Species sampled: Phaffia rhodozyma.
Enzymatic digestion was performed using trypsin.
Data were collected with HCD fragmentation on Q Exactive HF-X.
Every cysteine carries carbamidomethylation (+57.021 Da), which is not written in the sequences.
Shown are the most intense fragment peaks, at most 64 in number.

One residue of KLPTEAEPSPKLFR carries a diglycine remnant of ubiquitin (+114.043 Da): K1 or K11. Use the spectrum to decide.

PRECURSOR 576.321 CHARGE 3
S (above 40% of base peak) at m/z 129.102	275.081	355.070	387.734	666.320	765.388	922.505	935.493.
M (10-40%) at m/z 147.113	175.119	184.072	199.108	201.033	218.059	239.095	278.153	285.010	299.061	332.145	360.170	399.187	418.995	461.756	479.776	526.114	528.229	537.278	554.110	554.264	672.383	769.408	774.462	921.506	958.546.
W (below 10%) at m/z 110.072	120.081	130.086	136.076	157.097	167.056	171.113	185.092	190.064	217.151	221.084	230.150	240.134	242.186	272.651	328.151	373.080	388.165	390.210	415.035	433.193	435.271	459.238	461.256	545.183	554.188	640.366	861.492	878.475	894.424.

Site: K11. Peptide: KLPTEAEPSPK[GG]LFR. There is a fit between y5 2+ at 387.734, y5 at 774.462 and y7 at 958.546 and K11, and none between y5 2+ at 387.734, y5 at 774.462 and y7 at 958.546 and K1.

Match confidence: 0.99
Explained peaks: imm. F (120.08); y1 (175.12); b2 (242.19); int. PTE (328.15); y5 2+ (387.73); int. PTEA (399.19); y3 (435.27); y7 2+ (479.78); int. PTEAE (528.23); b6 (640.37); b7 (769.41); y5 (774.46); y6 (861.49); y7 (958.55)
Further peaks fit a co-eluting peptide: GCGIVEFTNR, charge 2, m/z 576.78; its peaks: b2 (218.06); b3 (275.08); b4 (388.17); y3 (390.21); y4 (537.28); y5 (666.32); y6 (765.39); y7 (878.48); y8 (935.49)